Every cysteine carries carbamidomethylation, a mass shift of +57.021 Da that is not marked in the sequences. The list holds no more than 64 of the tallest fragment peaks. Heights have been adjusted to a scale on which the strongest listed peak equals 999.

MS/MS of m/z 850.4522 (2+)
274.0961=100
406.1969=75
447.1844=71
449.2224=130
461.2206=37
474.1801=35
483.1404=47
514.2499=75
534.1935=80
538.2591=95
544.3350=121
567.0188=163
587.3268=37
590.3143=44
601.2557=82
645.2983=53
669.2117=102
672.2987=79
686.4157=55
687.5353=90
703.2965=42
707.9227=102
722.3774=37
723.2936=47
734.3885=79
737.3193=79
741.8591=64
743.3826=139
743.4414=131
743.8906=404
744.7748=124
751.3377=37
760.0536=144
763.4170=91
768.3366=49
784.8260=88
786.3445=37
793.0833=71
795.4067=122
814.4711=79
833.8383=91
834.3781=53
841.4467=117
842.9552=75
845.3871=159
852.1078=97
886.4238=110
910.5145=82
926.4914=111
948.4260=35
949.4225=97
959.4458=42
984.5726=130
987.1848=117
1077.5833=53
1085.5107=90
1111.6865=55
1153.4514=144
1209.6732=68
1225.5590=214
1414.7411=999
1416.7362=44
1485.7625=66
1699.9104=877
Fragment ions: y15 1414.7411, y16²⁺ 743.3826, y8 743.4414, y11 984.5726, y5 544.3350, precursor-H2O²⁺ 841.4467, b9 886.4238, b12 1085.5107, internal-PDM[+15.9949]AAV 601.2557, y16-H2O²⁺ 734.3885, y9 814.4711, y16 1485.7625, y7 686.4157, b6 645.2983
Ranked matches:
* ITAPDM[+15.9949]AAVAGAANVAIK	0.99
Modified residues: oxidation on M6
Monoisotopic mass: 1698.8975 Da
Explained intensity: 30%
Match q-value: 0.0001
Residues the ladder does not order: I1-T2, P4-M6, A8-V9, N14-K18

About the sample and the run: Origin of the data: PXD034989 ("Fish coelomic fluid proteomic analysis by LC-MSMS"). Cleavage enzyme: trypsin. Measured on timsTOF Pro.